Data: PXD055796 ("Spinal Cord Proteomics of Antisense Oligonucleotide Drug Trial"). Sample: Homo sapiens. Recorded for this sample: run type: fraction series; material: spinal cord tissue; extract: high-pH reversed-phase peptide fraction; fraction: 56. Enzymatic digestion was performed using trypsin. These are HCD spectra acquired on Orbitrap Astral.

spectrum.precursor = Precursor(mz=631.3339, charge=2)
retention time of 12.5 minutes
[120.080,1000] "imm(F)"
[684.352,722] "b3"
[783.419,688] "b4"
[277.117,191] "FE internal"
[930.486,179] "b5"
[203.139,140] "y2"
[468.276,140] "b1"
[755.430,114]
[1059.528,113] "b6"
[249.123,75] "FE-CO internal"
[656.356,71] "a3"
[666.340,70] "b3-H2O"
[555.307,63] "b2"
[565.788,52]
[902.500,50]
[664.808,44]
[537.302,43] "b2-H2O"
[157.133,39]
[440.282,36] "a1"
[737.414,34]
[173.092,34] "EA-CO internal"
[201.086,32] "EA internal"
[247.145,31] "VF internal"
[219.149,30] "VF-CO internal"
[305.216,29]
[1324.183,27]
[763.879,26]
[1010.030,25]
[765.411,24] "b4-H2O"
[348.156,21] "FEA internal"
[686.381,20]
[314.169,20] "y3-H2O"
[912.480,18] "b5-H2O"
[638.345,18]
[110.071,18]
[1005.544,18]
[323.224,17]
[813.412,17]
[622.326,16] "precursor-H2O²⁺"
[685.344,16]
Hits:
#1 [+304.2071]-YSEVFEAI	0.99
Modified residues: a TMTpro tag on the N-terminus | Molecular formula: C53[13C]7H89N9[15N]2O18 | Theoretical neutral mass: 1260.6563 Da | Error: -2.4 ppm | Share of listed intensity explained: 87% | Backbone bonds with an ion: 6 of 7 | Observed mass: 1260.653 Da | Termini: one end was not made by the enzyme | Residues the ladder does not order: A7-I8